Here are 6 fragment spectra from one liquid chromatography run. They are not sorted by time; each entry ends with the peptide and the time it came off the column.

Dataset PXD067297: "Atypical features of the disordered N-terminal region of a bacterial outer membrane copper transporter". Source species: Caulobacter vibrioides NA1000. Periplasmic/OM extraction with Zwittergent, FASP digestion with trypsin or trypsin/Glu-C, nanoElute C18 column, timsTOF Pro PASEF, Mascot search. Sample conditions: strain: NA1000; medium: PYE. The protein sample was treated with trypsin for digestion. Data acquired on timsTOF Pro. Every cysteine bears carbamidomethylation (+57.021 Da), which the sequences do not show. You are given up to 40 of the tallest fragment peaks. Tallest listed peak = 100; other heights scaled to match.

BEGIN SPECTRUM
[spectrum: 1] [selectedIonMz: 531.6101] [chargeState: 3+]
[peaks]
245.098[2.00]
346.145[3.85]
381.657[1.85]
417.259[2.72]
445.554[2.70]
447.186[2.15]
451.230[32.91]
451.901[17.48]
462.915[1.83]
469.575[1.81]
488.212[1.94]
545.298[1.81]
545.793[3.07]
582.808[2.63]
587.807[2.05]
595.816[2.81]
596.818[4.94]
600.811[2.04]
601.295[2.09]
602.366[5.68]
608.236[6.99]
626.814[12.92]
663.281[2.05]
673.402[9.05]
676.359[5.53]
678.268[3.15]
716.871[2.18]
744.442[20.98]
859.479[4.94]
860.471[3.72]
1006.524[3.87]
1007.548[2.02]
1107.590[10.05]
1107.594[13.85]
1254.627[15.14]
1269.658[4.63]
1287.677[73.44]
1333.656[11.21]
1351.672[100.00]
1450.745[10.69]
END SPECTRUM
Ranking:
#1 AAVPM(ox)TFDAAGKNKR - 99%
Peak assignments: y3 at 417.259 | y5 at 602.366 | y6 at 673.402 | y7 at 744.442 | y8 at 859.479 | y9 at 1006.524 | y10 at 1107.590 | y11 at 1254.627 | y12 at 1351.672 | y12(3+) at 451.230 | y13 at 1450.745 | y10-H2O(2+) at 545.298 | y10-NH3(2+) at 545.793 | y12-CH4SO at 1287.677 | y12-H2O at 1333.656 | y13-H2O(2+) at 716.871 | int(PM(ox)T) at 346.145 | int(PM(ox)TFD) at 608.236
Retention time: 14.6 min

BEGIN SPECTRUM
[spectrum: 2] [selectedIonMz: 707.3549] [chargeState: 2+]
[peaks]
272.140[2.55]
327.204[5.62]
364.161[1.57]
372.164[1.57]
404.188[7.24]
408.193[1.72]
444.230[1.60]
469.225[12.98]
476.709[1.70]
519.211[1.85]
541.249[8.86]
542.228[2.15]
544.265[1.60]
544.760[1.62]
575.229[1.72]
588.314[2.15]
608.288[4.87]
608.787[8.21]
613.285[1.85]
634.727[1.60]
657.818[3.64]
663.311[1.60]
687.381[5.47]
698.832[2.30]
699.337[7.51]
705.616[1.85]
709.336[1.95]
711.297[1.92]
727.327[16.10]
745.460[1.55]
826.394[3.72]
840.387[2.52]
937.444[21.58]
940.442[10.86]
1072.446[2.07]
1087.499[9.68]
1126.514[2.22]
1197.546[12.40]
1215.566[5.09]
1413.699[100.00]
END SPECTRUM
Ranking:
#1 VVQFNVWHDNR - 99%
Peak assignments: y3 at 404.188 | y4 at 541.249 | y5 at 727.327 | y5(2+) at 364.161 | y6 at 826.394 | y7 at 940.442 | y8 at 1087.499 | y8(2+) at 544.265 | y9 at 1215.566 | y9(2+) at 608.288 | y10(2+) at 657.818 | b3 at 327.204 | b5 at 588.314 | b6 at 687.381 | y2-NH3 at 272.140 | y9-H2O at 1197.546 | precursor-NH3(2+) at 698.832 | precursor at 1413.699
Retention time: 29.0 min

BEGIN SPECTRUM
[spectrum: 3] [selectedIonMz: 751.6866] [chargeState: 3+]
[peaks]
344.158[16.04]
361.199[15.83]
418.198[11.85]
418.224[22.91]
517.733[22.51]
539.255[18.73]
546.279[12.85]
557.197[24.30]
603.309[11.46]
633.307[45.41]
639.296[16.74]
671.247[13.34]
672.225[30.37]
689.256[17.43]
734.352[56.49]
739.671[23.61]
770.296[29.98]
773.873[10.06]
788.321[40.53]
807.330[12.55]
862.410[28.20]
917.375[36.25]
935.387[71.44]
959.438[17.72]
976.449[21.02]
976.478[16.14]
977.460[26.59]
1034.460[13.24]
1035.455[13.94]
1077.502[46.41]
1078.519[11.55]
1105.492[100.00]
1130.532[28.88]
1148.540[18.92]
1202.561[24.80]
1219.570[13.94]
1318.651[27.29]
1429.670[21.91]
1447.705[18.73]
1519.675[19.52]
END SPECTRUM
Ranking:
#1 QSGDWDVFVAATNQTSQGWR - 90%
Peak assignments: y2 at 361.199 | y3 at 418.224 | y4 at 546.279 | y5 at 633.307 | y6 at 734.352 | y7 at 862.410 | y8 at 976.449 | y9 at 1077.502 | y9(2+) at 539.255 | y10 at 1148.540 | y11 at 1219.570 | y12 at 1318.651 | b6 at 689.256 | b7 at 788.321 | b8 at 935.387 | b9 at 1034.460 | b10 at 1105.492 | b14 at 1519.675 | y8-NH3 at 959.438 | y10-H2O at 1130.532 | y11-NH3 at 1202.561 | y13-H2O at 1447.705 | b5-NH3 at 557.197 | b6-H2O at 671.247 | b6-NH3 at 672.225 | b7-H2O at 770.296 | b8-H2O at 917.375 | int(TNQ) at 344.158 | b9 M+1 at 1035.455
Retention time: 44.1 min

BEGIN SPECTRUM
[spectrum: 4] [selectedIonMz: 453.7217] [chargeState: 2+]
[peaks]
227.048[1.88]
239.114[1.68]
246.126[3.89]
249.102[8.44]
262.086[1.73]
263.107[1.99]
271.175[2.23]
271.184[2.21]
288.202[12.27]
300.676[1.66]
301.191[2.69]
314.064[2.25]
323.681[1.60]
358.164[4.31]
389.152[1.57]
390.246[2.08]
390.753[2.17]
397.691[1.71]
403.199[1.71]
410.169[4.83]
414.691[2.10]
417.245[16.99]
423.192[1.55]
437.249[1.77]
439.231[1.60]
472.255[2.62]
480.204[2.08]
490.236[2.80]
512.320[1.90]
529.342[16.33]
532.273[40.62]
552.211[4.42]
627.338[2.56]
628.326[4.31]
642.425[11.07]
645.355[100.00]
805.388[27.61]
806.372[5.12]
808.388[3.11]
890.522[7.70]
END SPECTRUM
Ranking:
#1 TCLDELR - 99%
Peak assignments: y2 at 288.202 | y3 at 417.245 | y4 at 532.273 | y5 at 645.355 | y6 at 805.388 | y6(2+) at 403.199 | b2 at 262.086 | y2-NH3 at 271.175 | y5-H2O at 627.338 | y5-NH3 at 628.326 | int(CLD) at 389.152
Retention time: 20.6 min

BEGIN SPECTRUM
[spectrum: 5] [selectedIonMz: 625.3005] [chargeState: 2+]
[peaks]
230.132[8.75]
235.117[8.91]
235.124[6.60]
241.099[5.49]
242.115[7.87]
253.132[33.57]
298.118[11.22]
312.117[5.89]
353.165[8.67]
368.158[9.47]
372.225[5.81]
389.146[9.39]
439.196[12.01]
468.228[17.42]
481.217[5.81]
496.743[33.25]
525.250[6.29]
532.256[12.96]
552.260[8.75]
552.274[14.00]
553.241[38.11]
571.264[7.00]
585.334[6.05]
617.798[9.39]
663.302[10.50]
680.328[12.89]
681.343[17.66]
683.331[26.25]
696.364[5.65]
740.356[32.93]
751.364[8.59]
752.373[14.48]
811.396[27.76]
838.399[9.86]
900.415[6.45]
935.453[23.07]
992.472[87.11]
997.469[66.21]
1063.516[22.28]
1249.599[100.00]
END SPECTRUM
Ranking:
#1 WAGPSAQIADPH - 99%
Peak assignments: y2 at 253.132 | y3 at 368.158 | y4 at 439.196 | y5 at 552.274 | y6 at 680.328 | y7 at 751.364 | y8 at 838.399 | y9 at 935.453 | y9(2+) at 468.228 | y10 at 992.472 | y10(2+) at 496.743 | y11 at 1063.516 | y11(2+) at 532.256 | b8 at 811.396 | b10 at 997.469 | y2-H2O at 235.117 | y6-NH3 at 663.302 | b5-H2O at 481.217 | b6-H2O at 552.260 | a2 at 230.132
Retention time: 26.0 min

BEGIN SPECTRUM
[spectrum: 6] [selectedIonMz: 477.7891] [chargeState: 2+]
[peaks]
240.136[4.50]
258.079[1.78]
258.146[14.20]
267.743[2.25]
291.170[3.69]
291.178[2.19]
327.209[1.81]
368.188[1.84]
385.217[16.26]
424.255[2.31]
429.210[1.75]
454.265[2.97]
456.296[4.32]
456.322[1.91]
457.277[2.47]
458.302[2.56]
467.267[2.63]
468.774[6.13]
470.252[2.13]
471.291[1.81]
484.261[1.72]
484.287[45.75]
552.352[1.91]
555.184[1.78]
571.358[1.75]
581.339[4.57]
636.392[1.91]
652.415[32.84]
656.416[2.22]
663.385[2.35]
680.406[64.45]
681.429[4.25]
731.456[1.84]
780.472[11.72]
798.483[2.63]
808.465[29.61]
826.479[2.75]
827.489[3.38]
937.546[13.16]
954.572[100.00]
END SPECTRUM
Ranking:
#1 RVEVPVQK - 99%
Peak assignments: y4 at 471.291 | b3 at 385.217 | b4 at 484.287 | b5 at 581.339 | b6 at 680.406 | b7 at 808.465 | y2-NH3 at 258.146 | y4-NH3 at 454.265 | b3-NH3 at 368.188 | b6-NH3 at 663.385 | a6 at 652.415 | a7 at 780.472 | precursor at 954.572 | int(VPVQ) at 424.255
Retention time: 12.8 min